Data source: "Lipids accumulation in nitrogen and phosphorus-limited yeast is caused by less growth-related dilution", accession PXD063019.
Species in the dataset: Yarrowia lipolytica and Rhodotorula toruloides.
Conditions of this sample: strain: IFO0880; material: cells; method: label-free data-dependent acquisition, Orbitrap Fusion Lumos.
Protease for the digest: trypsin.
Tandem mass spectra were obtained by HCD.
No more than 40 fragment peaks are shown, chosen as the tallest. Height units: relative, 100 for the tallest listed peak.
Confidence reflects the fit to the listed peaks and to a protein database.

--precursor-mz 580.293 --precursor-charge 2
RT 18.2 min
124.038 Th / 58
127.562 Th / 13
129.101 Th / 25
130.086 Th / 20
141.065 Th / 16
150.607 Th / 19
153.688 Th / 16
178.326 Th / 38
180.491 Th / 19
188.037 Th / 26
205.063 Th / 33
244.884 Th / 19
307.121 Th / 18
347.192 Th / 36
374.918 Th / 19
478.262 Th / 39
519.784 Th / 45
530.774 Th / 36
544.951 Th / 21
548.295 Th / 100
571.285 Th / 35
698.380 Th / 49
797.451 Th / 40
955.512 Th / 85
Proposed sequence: GM(+15.99)GTVTHIAEK (confidence 0.90)
PTMs: oxidation on M2 | Chemical formula: C48H82N14O17S | Explained intensity: 58% | Backbone bonds with an ion: 4 of 10 | Precursor neutral mass: 1158.571 Da
Annotated peaks:
129.101: y1-H2O
130.086: y1-NH3
141.065: b2-CH4SO
205.063: b2
347.192: y3
478.262: y9²⁺
548.295: precursor-CH4SO²⁺
571.285: precursor-H2O²⁺
698.380: y6
797.451: y7
955.512: y9